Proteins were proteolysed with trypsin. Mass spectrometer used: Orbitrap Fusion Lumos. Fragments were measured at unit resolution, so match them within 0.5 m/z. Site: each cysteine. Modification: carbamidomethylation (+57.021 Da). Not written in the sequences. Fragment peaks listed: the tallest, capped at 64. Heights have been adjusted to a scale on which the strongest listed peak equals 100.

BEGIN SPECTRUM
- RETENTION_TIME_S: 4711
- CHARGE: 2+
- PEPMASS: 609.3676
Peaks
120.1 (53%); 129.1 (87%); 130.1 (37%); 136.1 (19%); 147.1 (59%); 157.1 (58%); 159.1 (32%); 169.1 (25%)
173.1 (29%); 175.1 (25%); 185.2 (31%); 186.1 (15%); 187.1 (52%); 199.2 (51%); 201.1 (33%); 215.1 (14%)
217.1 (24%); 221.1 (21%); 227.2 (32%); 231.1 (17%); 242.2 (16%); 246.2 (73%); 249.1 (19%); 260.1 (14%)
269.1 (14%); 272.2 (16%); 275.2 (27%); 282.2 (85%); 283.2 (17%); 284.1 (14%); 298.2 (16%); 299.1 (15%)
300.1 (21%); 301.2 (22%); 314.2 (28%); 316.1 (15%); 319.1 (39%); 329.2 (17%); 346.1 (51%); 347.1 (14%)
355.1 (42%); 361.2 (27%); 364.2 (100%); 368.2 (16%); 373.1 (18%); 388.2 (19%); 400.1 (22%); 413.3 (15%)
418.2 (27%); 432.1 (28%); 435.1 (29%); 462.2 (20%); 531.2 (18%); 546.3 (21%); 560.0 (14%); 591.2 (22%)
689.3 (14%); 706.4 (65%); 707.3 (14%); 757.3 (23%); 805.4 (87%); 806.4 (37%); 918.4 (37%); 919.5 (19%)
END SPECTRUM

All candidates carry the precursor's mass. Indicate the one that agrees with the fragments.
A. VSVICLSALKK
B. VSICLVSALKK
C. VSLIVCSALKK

C fits best.

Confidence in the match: high, 99%
Identified fragments:
147.1,y1
275.2,y2
388.2,y3
546.3,y5
706.4,y6
805.4,y7
918.4,y8
560.0,y10 2+
187.1,b2
300.1,b3
413.3,b4
129.1,y1-H2O
689.3,y6-NH3
169.1,b2-H2O
282.2,b3-H2O
159.1,a2
272.2,a3
707.3,y6 13C
806.4,y7 13C
919.5,y8 13C